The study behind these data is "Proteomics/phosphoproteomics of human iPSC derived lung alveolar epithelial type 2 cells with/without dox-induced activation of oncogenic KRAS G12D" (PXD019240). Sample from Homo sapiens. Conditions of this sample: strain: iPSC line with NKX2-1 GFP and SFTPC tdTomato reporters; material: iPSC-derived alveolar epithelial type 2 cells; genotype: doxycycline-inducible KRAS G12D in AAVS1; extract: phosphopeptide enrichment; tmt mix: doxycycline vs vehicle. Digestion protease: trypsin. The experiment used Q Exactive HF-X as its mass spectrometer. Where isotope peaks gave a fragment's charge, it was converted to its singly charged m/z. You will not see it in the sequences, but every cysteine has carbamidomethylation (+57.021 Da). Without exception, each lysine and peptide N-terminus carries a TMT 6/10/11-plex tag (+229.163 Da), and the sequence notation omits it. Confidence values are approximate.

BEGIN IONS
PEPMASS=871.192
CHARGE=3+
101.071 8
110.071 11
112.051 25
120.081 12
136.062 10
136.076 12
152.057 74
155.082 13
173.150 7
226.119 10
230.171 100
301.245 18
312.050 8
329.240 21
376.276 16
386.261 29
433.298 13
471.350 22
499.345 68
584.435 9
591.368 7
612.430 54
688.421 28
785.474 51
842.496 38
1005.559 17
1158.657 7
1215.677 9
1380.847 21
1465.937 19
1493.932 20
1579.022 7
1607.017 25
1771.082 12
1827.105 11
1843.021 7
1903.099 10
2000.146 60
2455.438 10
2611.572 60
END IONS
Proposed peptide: VGIIPPKGCLLYGPPGTGK
P(correct): 99%
Calculated monoisotopic mass: 2610.5540 Da | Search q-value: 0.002 | Protein: 26S proteasome regulatory subunit 10B (PSMC6, P62333) | Residues: 162-180 | Species: Homo sapiens | Measured neutral mass: 2610.554 Da | Stretches of unproven order: P6-C9, G16-T17
Peak labels:
y1	376.276
y2	433.298
y4	591.368
y5	688.421
y6	785.474
y7	842.496
y8	1005.559
y14	1903.099
y15	2000.146
b1	329.240
b2	386.261
b3	499.345
b4	612.430
b9	1380.847
b10	1493.932
b11	1607.017
b13	1827.105
a1	301.245
a3	471.350
a4	584.435
a10	1465.937
a11	1579.022
parent	2611.572
int GP	155.082
immonium Y	136.076
intact tag	230.171